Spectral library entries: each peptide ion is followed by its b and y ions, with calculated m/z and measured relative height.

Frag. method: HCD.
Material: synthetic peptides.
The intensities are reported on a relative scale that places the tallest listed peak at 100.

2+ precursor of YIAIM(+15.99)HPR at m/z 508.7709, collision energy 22
175.119/0.8 y_1
272.172/14.0 y_2
277.155/36.3 b_2
335.179/2.8 y_5^2
348.192/15.6 b_3
370.697/52.4 y_6^2
409.231/7.8 y_3
427.239/14.1 y_7^2
461.276/3.0 b_4
556.266/16.9 y_4
608.311/2.4 b_5
669.350/17.5 y_5
740.387/100.0 y_6
745.370/8.4 b_6
842.423/0.6 b_7
853.471/2.4 y_7

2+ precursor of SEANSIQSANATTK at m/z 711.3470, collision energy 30
147.113/9.2 y_1
217.082/55.0 b_2
248.160/11.9 y_2
288.119/24.9 b_3
349.208/11.1 y_3
402.162/10.7 b_4
420.245/9.5 y_4
489.194/12.8 b_5
534.288/19.4 y_5
605.325/14.8 y_6
692.357/65.1 y_7
820.416/100.0 y_8
933.500/43.3 y_9
1020.532/40.8 y_10
1134.575/19.1 y_11
1205.612/12.8 y_12

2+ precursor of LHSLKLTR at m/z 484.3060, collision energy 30
175.119/6.8 y_1
251.150/61.5 b_2
276.167/2.8 y_2
338.182/8.1 b_3
359.235/3.8 y_6^2
389.251/5.4 y_3
427.764/59.3 y_7^2
451.266/0.8 b_4
517.346/9.1 y_4
579.361/0.9 b_5
630.430/14.5 y_5
717.462/100.0 y_6
793.493/0.9 b_7
854.521/2.7 y_7

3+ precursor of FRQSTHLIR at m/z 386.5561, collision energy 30
175.119/29.9 y_1
216.621/1.9 b_3^2
260.137/1.4 b_4^2
269.677/39.6 y_4^2
288.203/38.1 y_2
304.177/10.0 b_2
320.200/3.1 y_5^2
363.716/1.5 y_6^2
379.191/14.4 b_6^2
401.287/100.0 y_3
427.746/0.7 y_7^2
432.235/9.9 b_3
435.733/3.3 b_7^2
492.275/2.0 b_8^2
505.796/2.5 y_8^2
519.267/12.0 b_4
538.346/31.3 y_4
620.315/32.4 b_5
639.394/3.4 y_5
726.426/2.5 y_6
757.374/6.7 b_6
854.484/0.7 y_7

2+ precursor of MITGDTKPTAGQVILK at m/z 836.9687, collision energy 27
147.113/18.4 y_1
245.132/25.9 b_2
260.197/25.9 y_2
346.180/10.2 b_3
373.281/19.0 y_3
472.349/6.4 y_4
518.228/8.4 b_5
601.298/23.2 b_12^2
619.276/18.2 b_6
650.832/29.4 b_13^2
657.429/6.7 y_6
664.383/12.6 y_13^2
714.906/74.9 y_14^2
747.371/12.1 b_7
771.448/10.5 y_15^2
926.567/100.0 y_9
1016.508/11.4 b_10
1054.662/15.1 y_10
1155.710/16.1 y_11
1201.588/5.7 b_12
1300.657/18.5 b_13
1327.758/8.1 y_13
1413.741/21.8 b_14
1428.806/21.0 y_14

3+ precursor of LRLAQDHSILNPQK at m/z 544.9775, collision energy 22
147.113/33.6 y_1
275.171/6.6 y_2
372.224/21.0 y_3
417.733/82.1 b_7^2
461.249/55.7 b_8^2
468.767/26.0 y_8^2
486.267/20.0 y_4
517.791/28.3 b_9^2
526.280/68.0 y_9^2
574.333/26.3 b_10^2
599.351/26.4 y_5
631.354/100.0 b_11^2
682.370/7.1 y_12^2
697.399/29.3 b_6
712.435/31.7 y_6
743.910/46.6 b_13^2
799.467/47.1 y_7
834.458/6.3 b_7
921.490/6.0 b_8

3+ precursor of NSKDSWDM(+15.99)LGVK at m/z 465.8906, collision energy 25
147.113/24.8 y_1
202.082/7.6 b_2
208.647/1.6 y_4^2
246.181/6.4 y_2
282.165/6.2 y_5^2
303.203/42.8 y_3
330.177/0.8 b_3
339.678/16.4 y_6^2
359.661/6.0 b_6^2
416.287/41.5 y_4
417.175/5.6 b_7^2
432.718/7.3 y_7^2
476.234/2.4 y_8^2
490.693/5.1 b_8^2
532.236/15.1 b_5
533.747/3.8 y_9^2
563.322/49.6 y_5
575.745/1.6 b_10^2
597.795/22.4 y_10^2
625.280/1.4 b_11^2
641.311/59.9 y_11^2
678.349/100.0 y_6
718.315/4.0 b_6
833.342/6.1 b_7
864.428/5.1 y_7
951.460/3.8 y_8
980.378/3.6 b_8
1066.487/6.7 y_9
1150.483/0.8 b_10